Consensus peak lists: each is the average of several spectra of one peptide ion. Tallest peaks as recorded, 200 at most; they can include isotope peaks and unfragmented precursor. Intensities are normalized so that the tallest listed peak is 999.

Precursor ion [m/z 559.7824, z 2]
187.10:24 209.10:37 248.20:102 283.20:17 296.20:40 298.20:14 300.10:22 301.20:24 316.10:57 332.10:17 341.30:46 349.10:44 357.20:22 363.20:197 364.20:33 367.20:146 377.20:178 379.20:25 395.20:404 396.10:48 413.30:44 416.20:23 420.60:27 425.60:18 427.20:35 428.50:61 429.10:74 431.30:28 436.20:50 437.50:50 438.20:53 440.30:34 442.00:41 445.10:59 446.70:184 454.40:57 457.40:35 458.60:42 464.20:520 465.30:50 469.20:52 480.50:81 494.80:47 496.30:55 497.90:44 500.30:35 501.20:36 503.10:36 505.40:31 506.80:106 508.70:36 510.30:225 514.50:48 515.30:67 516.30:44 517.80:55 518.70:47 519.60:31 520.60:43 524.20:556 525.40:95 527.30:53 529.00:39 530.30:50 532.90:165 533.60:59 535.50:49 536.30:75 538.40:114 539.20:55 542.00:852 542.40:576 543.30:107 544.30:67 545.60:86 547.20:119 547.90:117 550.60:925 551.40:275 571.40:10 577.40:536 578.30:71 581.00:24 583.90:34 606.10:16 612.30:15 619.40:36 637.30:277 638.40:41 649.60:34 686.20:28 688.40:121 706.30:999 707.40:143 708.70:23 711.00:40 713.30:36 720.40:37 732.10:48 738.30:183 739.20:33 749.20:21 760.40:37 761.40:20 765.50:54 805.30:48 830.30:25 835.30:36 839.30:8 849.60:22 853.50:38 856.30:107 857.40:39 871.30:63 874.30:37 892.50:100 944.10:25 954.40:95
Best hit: EPSVELTDTK, almost certain
Mods: none; Explained intensity: 55%; Protein's organism: Schizosaccharomyces pombe; Stretches of unproven order: E1-P2, S3-V4, T9-K10
Labelled peaks:
706.30  y6
550.60  precursor-H2O++
542.00  b5
524.20  b5-H2O
577.40  y5
464.20  y4
395.20  b4-H2O
637.30  b6-H2O
363.20  y3
446.70  y8++
738.30  b7-H2O
707.40  y6 isotope
688.40  y6-H2O
248.20  y2
892.50  y8
954.40  b9-H2O
578.30  y5 isotope
871.30  b8
465.30  y4 isotope
396.10  b4-H2O isotope
413.30  b4
638.40  b6-H2O isotope
296.20  b3-H2O
209.10  b2-H2O
364.20  y3 isotope
739.20  b7-H2O isotope

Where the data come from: Sample source (organism): Schizosaccharomyces pombe. Fragmentation type: CID. Fragment tolerance: 0.5 m/z.